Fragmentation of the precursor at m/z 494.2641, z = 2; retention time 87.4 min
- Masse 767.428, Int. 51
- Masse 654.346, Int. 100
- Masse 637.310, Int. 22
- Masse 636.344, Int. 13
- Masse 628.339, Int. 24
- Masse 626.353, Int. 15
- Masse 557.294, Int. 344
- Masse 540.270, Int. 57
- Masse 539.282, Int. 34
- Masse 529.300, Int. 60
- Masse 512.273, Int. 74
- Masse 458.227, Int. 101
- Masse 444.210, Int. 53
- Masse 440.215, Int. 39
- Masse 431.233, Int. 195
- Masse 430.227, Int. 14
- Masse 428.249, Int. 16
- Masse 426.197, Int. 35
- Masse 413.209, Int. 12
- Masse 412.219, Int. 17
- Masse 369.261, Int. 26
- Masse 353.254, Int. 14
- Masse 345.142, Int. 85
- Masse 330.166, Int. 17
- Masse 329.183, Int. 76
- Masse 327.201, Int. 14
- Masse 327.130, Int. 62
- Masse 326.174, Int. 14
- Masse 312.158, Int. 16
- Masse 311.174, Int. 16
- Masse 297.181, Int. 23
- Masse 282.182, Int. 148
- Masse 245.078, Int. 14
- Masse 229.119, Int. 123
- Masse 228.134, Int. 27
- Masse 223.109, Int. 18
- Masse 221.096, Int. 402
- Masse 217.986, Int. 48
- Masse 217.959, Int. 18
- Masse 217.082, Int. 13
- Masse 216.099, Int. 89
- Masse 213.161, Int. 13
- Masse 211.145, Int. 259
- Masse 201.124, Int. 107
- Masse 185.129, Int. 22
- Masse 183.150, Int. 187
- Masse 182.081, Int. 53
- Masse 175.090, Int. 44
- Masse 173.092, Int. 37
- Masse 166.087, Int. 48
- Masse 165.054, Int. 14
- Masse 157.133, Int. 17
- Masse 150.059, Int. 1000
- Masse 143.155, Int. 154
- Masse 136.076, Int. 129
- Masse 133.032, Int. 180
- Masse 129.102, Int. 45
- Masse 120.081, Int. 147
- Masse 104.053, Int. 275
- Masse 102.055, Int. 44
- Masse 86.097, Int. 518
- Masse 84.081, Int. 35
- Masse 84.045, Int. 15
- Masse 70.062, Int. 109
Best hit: VETNLPLAM
ID confidence: almost certain
Mods: none
Monoisotopic mass: 986.5107 Da
Mass error: +3.0 ppm
Intensity explained: 76%
Bond coverage: 7 of 8
Protein's organism: Homo sapiens
Residues the ladder does not order: V1-E2
Peak assignments:
ion	m/z
Imm-E-H2O	84.045
Imm-L/I	86.097
Imm-E	102.055
Imm-M	104.053
y1	150.059
int(LA-CO)	157.133
int(LP-CO)	183.150
int(LA)	185.129
a2	201.124
int(LP)	211.145
int(TN)	216.099
y2	221.096
int(NL)	228.134
b2	229.119
int(PLA)	282.182
int(TNL-H2O)	311.174
b3-H2O	312.158
int(ETN-H2O)	327.130
int(TNL)	329.183
b3	330.166
int(ETN)	345.142
b4-H2O	426.197
y4	431.233
b4	444.210
int(ETNL)	458.227
a5	529.300
b5-H2O	539.282
b5-NH3	540.270
b5	557.294
a6	626.353
b6	654.346
b7	767.428

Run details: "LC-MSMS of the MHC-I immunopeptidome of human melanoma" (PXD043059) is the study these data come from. The biological source of the sample is Homo sapiens. Sample conditions: extract: MHC class I immunoprecipitated peptides. The peptides were analyzed without enzymatic digestion. What were the spectra measured on? orbitrap.